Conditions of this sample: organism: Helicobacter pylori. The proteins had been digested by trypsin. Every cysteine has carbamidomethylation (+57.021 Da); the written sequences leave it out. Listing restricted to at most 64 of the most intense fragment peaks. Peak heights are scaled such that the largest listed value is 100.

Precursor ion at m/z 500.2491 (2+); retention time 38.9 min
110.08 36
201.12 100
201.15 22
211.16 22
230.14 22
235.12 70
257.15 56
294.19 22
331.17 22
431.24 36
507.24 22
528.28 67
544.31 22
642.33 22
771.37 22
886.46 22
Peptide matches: {"DLENPHFK": "99%"}
Molecular formula: C45H66N12O14
Precursor mass error: +1.5 ppm
Explained intensity: 42%
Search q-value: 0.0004
Stretches of unproven order: D1-L2, H6-K8
Explained peaks:
- 431.24: y3
- 528.28: y4
- 642.33: y5
- 771.37: y6
- 201.12: a2